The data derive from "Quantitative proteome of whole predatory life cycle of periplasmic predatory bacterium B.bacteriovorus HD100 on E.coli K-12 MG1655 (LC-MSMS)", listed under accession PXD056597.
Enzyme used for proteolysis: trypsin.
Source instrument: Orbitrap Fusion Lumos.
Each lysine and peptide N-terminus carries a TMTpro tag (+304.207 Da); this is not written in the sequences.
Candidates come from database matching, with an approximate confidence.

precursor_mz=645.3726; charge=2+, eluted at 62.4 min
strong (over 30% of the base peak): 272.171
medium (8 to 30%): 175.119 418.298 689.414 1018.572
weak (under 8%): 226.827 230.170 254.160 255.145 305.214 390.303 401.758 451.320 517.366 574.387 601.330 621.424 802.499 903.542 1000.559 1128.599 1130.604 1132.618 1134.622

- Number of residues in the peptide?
  It contains 9 residues.

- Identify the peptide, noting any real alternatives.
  {"IVGDLTDPR": "99%"}

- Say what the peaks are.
  - y1, 175.12
- y2-18, 254.16
- y2-17, 255.15
- y2, 272.17
- whole tag, 305.21
- a1, 390.30
- b1, 418.30
- b2, 517.37
- b3, 574.39
- y5, 601.33
- b4, 689.41
- b5, 802.50
- b6, 903.54
- b7-18, 1000.56
- b7, 1018.57

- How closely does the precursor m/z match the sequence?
  The error is -0.4 ppm, given a calculated m/z of 645.3729.

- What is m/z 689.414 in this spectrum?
  Peak at m/z 689.414, assigned b4: the first 4 residues (IVGD), charge 1+.

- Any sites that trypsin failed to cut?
  No missed cleavages.